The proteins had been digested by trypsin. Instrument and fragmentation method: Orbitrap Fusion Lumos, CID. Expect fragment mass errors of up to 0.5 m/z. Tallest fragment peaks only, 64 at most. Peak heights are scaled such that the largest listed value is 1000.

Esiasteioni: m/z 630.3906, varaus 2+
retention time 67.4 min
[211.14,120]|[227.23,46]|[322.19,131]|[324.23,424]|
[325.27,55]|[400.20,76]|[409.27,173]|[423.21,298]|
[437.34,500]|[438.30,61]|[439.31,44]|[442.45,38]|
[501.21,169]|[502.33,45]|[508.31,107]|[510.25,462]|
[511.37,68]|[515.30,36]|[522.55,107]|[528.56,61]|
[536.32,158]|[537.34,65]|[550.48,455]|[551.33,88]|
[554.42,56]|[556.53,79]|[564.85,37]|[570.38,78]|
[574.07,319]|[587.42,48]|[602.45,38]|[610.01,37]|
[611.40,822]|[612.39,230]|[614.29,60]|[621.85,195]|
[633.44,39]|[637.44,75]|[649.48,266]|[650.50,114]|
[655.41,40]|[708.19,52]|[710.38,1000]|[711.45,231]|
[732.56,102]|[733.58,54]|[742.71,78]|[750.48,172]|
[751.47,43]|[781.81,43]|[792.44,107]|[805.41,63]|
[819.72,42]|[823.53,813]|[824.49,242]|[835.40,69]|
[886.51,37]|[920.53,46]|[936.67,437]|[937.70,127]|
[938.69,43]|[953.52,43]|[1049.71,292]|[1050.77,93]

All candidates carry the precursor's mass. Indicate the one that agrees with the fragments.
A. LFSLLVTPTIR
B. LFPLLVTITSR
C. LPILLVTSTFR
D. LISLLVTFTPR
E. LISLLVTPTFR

Chosen: C (LPILLVTSTFR).

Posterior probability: 99%
Fragment ions: 322.19 (y2), 423.21 (y3), 510.25 (y4), 611.40 (y5), 710.38 (y6), 823.53 (y7), 936.67 (y8), 1049.71 (y9), 574.07 (y10 2+), 211.14 (b2), 324.23 (b3), 437.34 (b4), 550.48 (b5), 649.48 (b6), 750.48 (b7), 805.41 (y7-H2O), 732.56 (b7-H2O), 920.53 (b9-H2O), 409.27 (a4), 438.30 (b4 13C), 511.37 (y4 13C), 551.33 (b5 13C), 612.39 (y5 13C), 650.50 (b6 13C), 711.45 (y6 13C), 733.58 (b7-H2O 13C), 751.47 (b7 13C), 824.49 (y7 13C), 937.70 (y8 13C), 1050.77 (y9 13C)